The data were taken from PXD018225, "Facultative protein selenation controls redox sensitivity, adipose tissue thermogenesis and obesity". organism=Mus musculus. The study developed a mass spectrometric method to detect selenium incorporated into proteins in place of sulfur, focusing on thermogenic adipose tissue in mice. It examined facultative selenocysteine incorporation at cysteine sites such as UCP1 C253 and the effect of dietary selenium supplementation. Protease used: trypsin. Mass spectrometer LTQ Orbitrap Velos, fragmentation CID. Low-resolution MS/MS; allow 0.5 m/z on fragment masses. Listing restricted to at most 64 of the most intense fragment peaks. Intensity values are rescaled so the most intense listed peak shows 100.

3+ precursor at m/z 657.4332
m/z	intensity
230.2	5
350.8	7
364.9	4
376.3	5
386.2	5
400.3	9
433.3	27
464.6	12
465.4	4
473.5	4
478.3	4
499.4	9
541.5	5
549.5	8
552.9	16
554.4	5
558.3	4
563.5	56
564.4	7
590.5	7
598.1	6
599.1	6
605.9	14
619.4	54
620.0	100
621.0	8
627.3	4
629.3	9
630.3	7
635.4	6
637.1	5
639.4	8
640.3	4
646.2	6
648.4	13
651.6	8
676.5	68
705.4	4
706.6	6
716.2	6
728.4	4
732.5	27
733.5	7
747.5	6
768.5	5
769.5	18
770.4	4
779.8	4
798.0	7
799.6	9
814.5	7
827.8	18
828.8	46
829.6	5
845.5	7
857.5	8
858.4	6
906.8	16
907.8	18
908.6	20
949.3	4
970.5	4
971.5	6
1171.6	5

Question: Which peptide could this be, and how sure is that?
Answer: [+229.1629]-IK[+229.1629]VPTQIIWGK[+229.1629]
P(correct): 99%

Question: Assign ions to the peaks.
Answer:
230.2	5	?
350.8	7	b2++
364.9	4	?
376.3	5	y1+
386.2	5	?
400.3	9	b3++
433.3	27	y2+
464.6	12	?
465.4	4	?
473.5	4	?
478.3	4	?
499.4	9	b5++
541.5	5	?
549.5	8	?
552.9	16	?
554.4	5	?
558.3	4	?
563.5	56	b6++
564.4	7	?
590.5	7	?
598.1	6	?
599.1	6	?
605.9	14	?
619.4	54	y3+
620.0	100	b7++
621.0	8	?
627.3	4	?
629.3	9	?
630.3	7	?
635.4	6	?
637.1	5	?
639.4	8	?
640.3	4	?
646.2	6	?
648.4	13	?
651.6	8	?
676.5	68	b8++
705.4	4	?
706.6	6	?
716.2	6	?
728.4	4	?
732.5	27	y4+
733.5	7	y4+ isotope
747.5	6	?
768.5	5	?
769.5	18	b9++
770.4	4	?
779.8	4	?
798.0	7	b10++
799.6	9	b3+
814.5	7	y10++
827.8	18	?
828.8	46	?
829.6	5	?
845.5	7	y5+
857.5	8	?
858.4	6	?
906.8	16	?
907.8	18	?
908.6	20	?
949.3	4	?
970.5	4	?
971.5	6	?
1171.6	5	y8+

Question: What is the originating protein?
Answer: Monoacylglycerol lipase ABHD6 (Abhd6, Q8R2Y0), residues 266 to 276.